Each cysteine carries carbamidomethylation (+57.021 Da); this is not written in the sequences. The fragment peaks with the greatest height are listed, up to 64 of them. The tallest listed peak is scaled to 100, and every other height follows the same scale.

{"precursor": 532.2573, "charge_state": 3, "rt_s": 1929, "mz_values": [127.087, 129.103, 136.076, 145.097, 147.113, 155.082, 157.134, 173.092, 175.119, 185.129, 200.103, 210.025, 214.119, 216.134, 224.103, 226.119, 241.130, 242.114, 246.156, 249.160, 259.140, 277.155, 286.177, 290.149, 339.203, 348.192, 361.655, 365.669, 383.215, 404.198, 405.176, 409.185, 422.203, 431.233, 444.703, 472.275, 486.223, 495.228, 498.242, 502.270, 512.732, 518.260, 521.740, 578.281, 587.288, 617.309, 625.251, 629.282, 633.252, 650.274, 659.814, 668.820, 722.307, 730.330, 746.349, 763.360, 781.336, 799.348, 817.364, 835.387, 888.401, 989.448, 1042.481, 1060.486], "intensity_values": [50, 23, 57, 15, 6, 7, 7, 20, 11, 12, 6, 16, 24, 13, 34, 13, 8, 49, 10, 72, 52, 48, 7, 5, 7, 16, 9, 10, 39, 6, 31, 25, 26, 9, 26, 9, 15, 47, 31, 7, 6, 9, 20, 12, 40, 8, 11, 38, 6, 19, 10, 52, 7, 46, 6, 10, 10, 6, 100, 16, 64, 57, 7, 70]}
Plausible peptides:
* (+43.01)-SKYLATASTMDHAR [tentative]
* SK(+43.01)YLATASTMDHAR [tentative]
Source protein: Myelin basic protein (Mbp, P04370)
Position in protein: 144-157
Protein's organism: Mus musculus
Matched peaks, assuming the first:
- 136.076: immonium Y
- 145.097: int AT-CO
- 155.082: int AT-H2O
- 157.134: int LA-CO
- 173.092: int AT
- 175.119: y1
- 185.129: int LA
- 241.130: b2-H2O
- 242.114: b2-NH3
- 246.156: y2
- 249.160: int YL-CO
- 259.140: b2
- 277.155: int YL
- 286.177: int LAT
- 348.192: int YLA
- 365.669: y6++
- 383.215: y3
- 404.198: b3-H2O
- 405.176: b3-NH3
- 409.185: y7++
- 422.203: b3
- 444.703: y8++
- 486.223: y9-H2O++
- 495.228: y9++
- 498.242: y4
- 518.260: b4-NH3
- 521.740: y10-H2O++
- 578.281: y11-H2O++
- 587.288: y11++
- 629.282: y5
- 659.814: y12-H2O++
- 668.820: y12++
- 730.330: y6
- 799.348: y7-H2O
- 817.364: y7
- 888.401: y8
- 989.448: y9
- 1042.481: y10-H2O
- 1060.486: y10

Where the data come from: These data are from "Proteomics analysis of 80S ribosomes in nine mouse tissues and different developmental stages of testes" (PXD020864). The sample was sourced from Mus musculus. Conditions of this sample: material: brain; time: adult; extract: 80S ribosome (monosome) proteins. enzyme=trypsin. Fragmentation was carried out by HCD, with Orbitrap Fusion Lumos as the instrument.